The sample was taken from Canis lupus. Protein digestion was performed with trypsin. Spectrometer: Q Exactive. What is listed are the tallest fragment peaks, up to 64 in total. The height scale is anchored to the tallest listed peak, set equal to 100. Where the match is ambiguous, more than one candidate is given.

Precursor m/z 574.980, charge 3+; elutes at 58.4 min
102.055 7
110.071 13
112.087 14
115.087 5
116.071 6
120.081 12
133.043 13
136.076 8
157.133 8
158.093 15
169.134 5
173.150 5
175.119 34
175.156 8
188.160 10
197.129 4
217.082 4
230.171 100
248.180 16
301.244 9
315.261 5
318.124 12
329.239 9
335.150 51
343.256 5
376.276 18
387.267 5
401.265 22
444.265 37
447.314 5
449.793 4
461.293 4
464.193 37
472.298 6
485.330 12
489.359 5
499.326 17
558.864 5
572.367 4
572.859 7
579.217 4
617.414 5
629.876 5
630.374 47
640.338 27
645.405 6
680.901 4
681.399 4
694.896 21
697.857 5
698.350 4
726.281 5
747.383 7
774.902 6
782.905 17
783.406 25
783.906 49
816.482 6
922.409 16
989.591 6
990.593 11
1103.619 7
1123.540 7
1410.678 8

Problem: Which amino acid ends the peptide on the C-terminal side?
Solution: Arginine, R.

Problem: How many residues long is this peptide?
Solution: Residues: 10.

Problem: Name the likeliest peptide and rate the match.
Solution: [+229.1629]-VDK[+229.1629]PVFN[+0.9840]EC[+57.0215]R (99%)

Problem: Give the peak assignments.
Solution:
immonium E: 102.06
immonium R-NH3: 112.09
immonium F: 120.08
immonium C(cam): 133.04
y1-NH3: 158.09
int. PV-CO: 169.13
y1: 175.12
int. PV: 197.13
cleaved tag: 230.17
a1: 301.24
y2-NH3: 318.12
b1: 329.24
y2: 335.15
b3(2+): 401.27
b2: 444.27
b4(2+): 449.79
y3: 464.19
b5(2+): 499.33
b6(2+): 572.86
y4: 579.22
b7(2+): 630.37
y8(2+): 640.34
b8(2+): 694.90
y9(2+): 697.86
y5: 726.28
y7: 922.41

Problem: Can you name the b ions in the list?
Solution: b1, b2, b3, b4, b5, b6, b7 and b8.

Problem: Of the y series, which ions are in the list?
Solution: y1, y2, y3, y4, y5, y7, y8 and y9.

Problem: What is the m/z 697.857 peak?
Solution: What appears at m/z 697.857 is y9(2+), namely the last 9 residues (DKPVFNECR), charge 2+.

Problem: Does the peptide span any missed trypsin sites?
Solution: None were missed.